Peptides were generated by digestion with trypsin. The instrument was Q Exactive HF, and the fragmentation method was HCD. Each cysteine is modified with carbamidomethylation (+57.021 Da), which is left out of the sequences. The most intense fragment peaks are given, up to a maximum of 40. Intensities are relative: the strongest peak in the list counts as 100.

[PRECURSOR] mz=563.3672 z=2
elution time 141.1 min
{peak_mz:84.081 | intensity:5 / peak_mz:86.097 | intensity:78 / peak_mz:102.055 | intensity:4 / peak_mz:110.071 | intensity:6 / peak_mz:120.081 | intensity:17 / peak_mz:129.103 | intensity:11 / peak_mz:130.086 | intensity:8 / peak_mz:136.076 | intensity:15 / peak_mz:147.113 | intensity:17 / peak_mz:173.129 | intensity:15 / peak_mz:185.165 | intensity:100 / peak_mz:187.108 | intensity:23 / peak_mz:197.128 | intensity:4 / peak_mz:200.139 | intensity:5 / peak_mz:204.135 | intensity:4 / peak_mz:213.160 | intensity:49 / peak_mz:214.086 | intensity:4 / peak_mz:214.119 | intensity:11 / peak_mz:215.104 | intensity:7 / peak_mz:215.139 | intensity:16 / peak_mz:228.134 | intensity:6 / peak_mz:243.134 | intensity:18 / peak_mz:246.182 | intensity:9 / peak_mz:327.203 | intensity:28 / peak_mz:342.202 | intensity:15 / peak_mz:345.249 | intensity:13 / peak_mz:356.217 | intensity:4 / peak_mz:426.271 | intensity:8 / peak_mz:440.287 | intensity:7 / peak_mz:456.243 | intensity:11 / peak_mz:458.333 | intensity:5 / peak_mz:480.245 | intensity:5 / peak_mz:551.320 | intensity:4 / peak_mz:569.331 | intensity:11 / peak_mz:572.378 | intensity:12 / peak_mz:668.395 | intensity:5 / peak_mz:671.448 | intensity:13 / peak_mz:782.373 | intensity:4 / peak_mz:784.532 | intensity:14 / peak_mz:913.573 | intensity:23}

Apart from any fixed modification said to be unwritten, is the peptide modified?
None to report.

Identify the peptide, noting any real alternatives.
  VLELVNIVVK	confident

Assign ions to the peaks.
{"a2": 185.165, "imm L/I": 86.097, "b2": 213.160, "LVN internal": 327.203, "y8": 913.573, "LE internal": 243.134, "y1": 147.113, "LE-CO internal": 215.139, "b3": 342.202, "y7": 784.532, "y6": 671.448, "y3": 345.249, "y5": 572.378, "y1-H2O": 129.103, "ELVN internal": 456.243, "VN internal": 214.119, "y2": 246.182, "y1-NH3": 130.086, "VNIV internal": 426.271, "LVNI internal": 440.287, "NI internal": 228.134, "NI-CO internal": 200.139, "y4": 458.333, "imm K-NH3": 84.081, "b6": 668.395, "imm E": 102.055, "LEL internal": 356.217}